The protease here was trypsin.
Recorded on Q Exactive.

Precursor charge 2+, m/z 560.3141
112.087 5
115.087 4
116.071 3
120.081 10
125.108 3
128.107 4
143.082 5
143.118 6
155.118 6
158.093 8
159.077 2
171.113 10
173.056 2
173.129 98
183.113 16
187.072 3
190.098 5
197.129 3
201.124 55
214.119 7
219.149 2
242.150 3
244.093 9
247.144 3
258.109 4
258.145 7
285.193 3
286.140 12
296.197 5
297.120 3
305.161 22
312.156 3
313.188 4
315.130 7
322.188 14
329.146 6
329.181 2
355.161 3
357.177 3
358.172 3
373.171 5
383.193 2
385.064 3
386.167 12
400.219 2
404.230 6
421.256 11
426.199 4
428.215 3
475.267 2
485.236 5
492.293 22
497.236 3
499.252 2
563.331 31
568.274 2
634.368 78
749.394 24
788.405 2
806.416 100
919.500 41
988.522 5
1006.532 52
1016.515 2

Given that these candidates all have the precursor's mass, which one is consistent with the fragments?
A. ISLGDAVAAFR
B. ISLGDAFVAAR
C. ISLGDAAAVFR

Pick C, ISLGDAAAVFR. Ion types: b and y; matched: 8 for A, 7 for B and 10 for C.

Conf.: confident, 99%
Peak annotations: 112.087 -> imm R-NH3; 115.087 -> internal-AA-CO; 120.081 -> imm F; 143.082 -> internal-AA; 143.118 -> internal-LG-CO; 158.093 -> y1-NH3; 159.077 -> internal-DA-CO; 171.113 -> internal-LG; 173.056 -> internal-GD; 173.129 -> a2; 183.113 -> b2-H2O; 187.072 -> internal-DA; 201.124 -> b2; 214.119 -> internal-AAA; 219.149 -> internal-VF-CO; 242.150 -> internal-AAV; 244.093 -> internal-GDA; 247.144 -> internal-VF; 258.109 -> internal-DAA; 258.145 -> internal-SLG; 286.140 -> internal-LGD; 296.197 -> b3-H2O; 305.161 -> y2-NH3; 313.188 -> internal-AAAV; 315.130 -> internal-GDAA; 322.188 -> y2; 329.146 -> internal-DAAA; 357.177 -> internal-LGDA; 373.171 -> internal-SLGD; 404.230 -> y3-NH3; 421.256 -> y3; 475.267 -> y4-NH3; 492.293 -> y4; 563.331 -> y5; 634.368 -> y6; 749.394 -> y7; 788.405 -> y8-H2O; 806.416 -> y8; 919.500 -> y9; 988.522 -> y10-H2O; 1006.532 -> y10